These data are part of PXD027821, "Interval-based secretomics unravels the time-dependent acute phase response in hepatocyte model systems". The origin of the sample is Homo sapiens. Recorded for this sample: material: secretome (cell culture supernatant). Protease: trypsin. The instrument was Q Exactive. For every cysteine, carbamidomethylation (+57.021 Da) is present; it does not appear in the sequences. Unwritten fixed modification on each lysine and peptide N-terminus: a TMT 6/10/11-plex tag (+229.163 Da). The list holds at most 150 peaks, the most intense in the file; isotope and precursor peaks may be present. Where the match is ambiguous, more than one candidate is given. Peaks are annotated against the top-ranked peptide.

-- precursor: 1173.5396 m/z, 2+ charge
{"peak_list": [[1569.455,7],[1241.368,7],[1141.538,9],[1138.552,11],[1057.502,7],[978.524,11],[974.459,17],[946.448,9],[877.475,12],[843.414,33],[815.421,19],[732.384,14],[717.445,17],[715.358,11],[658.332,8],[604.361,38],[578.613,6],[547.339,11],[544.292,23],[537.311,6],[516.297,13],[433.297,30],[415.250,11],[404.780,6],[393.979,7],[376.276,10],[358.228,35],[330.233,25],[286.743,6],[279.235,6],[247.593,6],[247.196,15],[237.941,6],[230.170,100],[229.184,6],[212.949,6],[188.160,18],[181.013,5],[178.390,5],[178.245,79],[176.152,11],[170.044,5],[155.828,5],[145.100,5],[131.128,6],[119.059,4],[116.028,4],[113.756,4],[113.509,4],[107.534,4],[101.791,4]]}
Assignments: 376.28 [y1 +K] | 433.30 [y2 +G] | 547.34 [y3 +N] | 604.36 [y4 +G] | 717.45 [y5 +L] | 877.48 [y6 +C] | 978.52 [y7 +T] | 1138.55 [y8 +C] | 358.23 [b1 +Q] | 415.25 [b2 +G] | 544.29 [b3 +E] | 658.33 [b4 +N] | 715.36 [b5 +G] | 843.41 [b6 +Q] | 974.46 [b7 +M] | 330.23 [a1] | 516.30 [a3] | 815.42 [a6] | 1141.54 [precursor-CH4SO++] | 230.17 [cleaved tag]
Assignment: QGENGQMM[Oxidation]SCTCLGNGK
Match confidence: 95%
Modified residues: oxidation on M8; Formula: C86[13C]8H158N26[15N]2O33S4; Mass error: +0.4 ppm; Taxon: Homo sapiens; Neutral mass: 2345.065 Da; Stretches of unproven order: M8-S9